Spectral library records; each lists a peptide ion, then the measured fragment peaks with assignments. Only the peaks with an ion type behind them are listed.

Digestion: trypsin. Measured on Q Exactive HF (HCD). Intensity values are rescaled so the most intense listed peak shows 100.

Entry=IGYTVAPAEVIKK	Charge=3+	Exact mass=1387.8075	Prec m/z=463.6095
m/z        相対強度       帰属
--------------------------------
129.103    17         y1-H2O
136.076    73         imm. Y
143.119    4          a2
147.113    7          y1
169.097    10         int AP
171.113    23         b2
173.128    27         int TV-CO
193.097    24         int GY-CO
201.124    23         int TV
221.093    9          int GY
237.124    9          int YT-CO
247.109    7          int YT-H2O
265.118    8          int YT
272.161    8          int TVA
275.208    18         y2
298.139    17         int PAE
304.129    30         int GYT-H2O
322.140    28         int GYT
334.179    4          b3
369.216    5          int TVAP
388.292    8          y3
392.750    51         y7++
397.208    21         int PAEV
417.209    8          b4-H2O
428.270    18         y8++
487.362    8          y4
510.294    15         int PAEVI
516.280    6          b5-H2O
528.333    4          y10++
616.405    9          y5
687.438    26         y6
784.492    100        y7
855.528    60         y8
954.597    9          y9
1055.647   7          y10
$$$$
How sure: 99%

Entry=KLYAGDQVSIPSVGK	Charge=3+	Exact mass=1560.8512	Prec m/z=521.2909
m/z        相対強度       帰属
--------------------------------
129.102    14         y1-H2O
136.076    4          imm. Y
147.113    2          y1
167.082    3          int PS-H2O
173.128    9          int SI-CO
183.112    2          int SI-H2O
185.092    3          int PS
201.123    3          int SI
204.134    14         y2
242.186    2          b2
244.145    18         y5++
301.114    3          int GDQ
303.203    13         y3
324.672    3          b6++
341.181    2          int PSVG
372.153    2          int AGDQ
390.233    8          y4
405.248    3          b3
469.279    4          y5-H2O
476.288    7          b4
487.287    100        y5
533.307    4          b5
600.371    7          y6
648.335    16         b6
687.403    48         y7
759.359    3          b7-NH3
776.395    33         b7
786.472    4          y8
875.455    4          b8
944.484    11         b9-H2O
962.489    3          b9
$$$$
How sure: 99%

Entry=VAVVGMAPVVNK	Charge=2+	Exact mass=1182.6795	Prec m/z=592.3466
m/z        相対強度       帰属
--------------------------------
129.103    3          y1-H2O
130.087    2          y1-NH3
143.118    23         a2
147.113    2          y1
171.113    85         b2
171.149    27         int VV-CO
197.129    3          int PV
199.144    12         int VV
256.166    4          int VVG
261.155    19         y2
270.181    84         b3
296.196    2          int PVV
327.202    12         int AVVG
341.255    10         a4
359.174    4          int VGMA
360.226    18         y3
369.247    7          b4
539.316    3          y5-NH3
556.345    49         y5
627.384    23         y6
758.418    14         y7
815.444    100        y8
914.512    49         y9
1013.584   13         y10
1084.617   3          y11
$$$$
How sure: 99%

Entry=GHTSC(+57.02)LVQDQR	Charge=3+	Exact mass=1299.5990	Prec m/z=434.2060
m/z        相対強度       帰属
--------------------------------
101.071    4          imm. Q
110.072    10         imm. H
133.043    3          imm. C(cam)
175.119    15         y1
195.087    10         b2
264.630    4          y4-H2O++
286.150    10         y2-NH3
296.135    4          b3
303.177    92         y2
328.644    4          b6++
383.169    4          b4
400.195    4          y3-H2O
418.205    20         y3
525.185    16         b5-H2O
528.252    10         y4-H2O
529.238    17         y4-NH3
543.198    49         b5
546.263    100        y4
628.289    14         a6
638.270    10         b6-H2O
645.333    24         y5
656.282    42         b6
$$$$
How sure: 99%

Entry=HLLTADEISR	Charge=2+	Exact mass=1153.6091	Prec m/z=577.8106
m/z        相対強度       帰属
--------------------------------
110.072    63         imm. H
175.119    23         y1
223.155    87         a2
251.150    93         b2
346.223    27         b3-H2O
364.235    10         b3
375.235    3          y3
504.279    16         y4
568.806    12         precursor-H2O++
619.305    3          y5
690.338    9          y6
791.393    27         y7
886.459    3          y8-H2O
904.475    100        y8
1017.557   30         y9
$$$$
How sure: 99%